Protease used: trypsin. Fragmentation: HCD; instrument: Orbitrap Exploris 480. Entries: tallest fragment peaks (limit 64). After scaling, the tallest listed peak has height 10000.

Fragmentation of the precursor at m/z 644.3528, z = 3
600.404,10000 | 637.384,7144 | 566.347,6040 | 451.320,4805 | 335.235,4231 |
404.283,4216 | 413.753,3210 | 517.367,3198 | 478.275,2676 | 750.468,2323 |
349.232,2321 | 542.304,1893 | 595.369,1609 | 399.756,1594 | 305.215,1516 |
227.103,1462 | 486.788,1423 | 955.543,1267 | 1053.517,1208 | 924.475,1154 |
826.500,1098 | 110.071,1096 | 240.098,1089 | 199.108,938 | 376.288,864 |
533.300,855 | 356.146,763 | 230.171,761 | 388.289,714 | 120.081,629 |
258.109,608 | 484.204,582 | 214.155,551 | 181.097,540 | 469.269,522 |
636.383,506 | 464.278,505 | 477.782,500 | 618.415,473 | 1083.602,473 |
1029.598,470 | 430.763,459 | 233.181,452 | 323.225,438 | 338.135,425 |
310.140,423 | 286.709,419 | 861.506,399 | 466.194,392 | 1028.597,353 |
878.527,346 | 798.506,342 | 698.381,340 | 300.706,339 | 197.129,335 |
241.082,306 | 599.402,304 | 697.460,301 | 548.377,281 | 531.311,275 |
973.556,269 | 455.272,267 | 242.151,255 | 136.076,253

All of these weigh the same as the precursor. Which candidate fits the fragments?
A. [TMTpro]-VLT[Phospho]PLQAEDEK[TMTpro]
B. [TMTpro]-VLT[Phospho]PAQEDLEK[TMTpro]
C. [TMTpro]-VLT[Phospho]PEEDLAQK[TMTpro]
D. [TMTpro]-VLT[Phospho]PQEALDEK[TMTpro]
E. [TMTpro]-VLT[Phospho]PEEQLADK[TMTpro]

The answer is E.

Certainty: 99%
Ions assigned: 199.11 is internal PE-CO | 214.16 is internal QL-CO | 227.10 is internal PE | 240.10 is internal EQ-H2O | 242.15 is internal QL | 258.11 is internal EQ | 305.22 is tag ion | 338.14 is internal PEE-H2O | 356.15 is internal PEE | 376.29 is a1 | 404.28 is b1 | 430.76 is y5-H2O^2 | 451.32 is y1 | 484.20 is internal PEEQ | 517.37 is b2 | 566.35 is y2 | 600.40 is b3-H3PO4 | 637.38 is y3 | 697.46 is b4-H3PO4 | 698.38 is b3 | 750.47 is y4 | 826.50 is b5-H3PO4 | 861.51 is y5-NH3 | 878.53 is y5 | 924.48 is b5 | 955.54 is b6-H3PO4 | 1053.52 is b6 | 1083.60 is b7-H3PO4